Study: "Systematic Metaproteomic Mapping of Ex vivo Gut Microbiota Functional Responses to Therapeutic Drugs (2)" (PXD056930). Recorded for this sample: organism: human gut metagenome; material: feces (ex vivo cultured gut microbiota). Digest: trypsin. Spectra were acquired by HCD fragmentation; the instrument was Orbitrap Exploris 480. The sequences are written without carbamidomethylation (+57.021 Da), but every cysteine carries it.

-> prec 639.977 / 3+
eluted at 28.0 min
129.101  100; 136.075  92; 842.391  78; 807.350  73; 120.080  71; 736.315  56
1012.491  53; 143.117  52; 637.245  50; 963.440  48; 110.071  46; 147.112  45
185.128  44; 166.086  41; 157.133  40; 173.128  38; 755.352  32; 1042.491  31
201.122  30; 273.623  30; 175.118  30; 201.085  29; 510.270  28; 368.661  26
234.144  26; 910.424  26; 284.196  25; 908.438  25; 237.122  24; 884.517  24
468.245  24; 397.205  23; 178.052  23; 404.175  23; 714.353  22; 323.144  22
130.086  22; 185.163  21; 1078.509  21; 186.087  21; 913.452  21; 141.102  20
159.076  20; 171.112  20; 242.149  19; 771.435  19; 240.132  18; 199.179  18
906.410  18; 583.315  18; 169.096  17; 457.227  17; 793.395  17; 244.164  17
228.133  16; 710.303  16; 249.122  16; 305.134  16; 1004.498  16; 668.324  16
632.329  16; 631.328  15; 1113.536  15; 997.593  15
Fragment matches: 110.071 (imm. H), 129.101 (y1-18), 130.086 (y1-17), 136.075 (imm. Y), 143.117 (int(VA-28)), 147.112 (y1), 159.076 (int(SA)), 171.112 (int(VA)), 173.128 (int(IS-28)), 186.087 (int(AN)), 201.085 (int(AE)), 201.122 (int(IS)), 228.133 (int(GVA)), 234.144 (y2), 305.134 (b3-18), 323.144 (b3), 368.661 (b7(2+)), 397.205 (y3), 404.175 (b8(2+)), 468.245 (y4), 632.329 (y13-18(2+)), 637.245 (b6), 668.324 (y6), 736.315 (b7), 755.352 (y7), 807.350 (b8), 842.391 (y8), 906.410 (b9), 963.440 (b10), 1012.491 (y10)
First choice: HANPCGVAVGISSAEAYSK
Assignment confidence: 0.99
Calculated monoisotopic mass: 1916.9051 Da | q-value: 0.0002 | Observed mass: 1916.909 Da
Looks chimeric with: ALVIIDKVANPK [z=2] - 185.128 (b2), 244.164 (y2), 284.196 (b3), 771.435 (y7), 884.517 (y8), 997.593 (y9)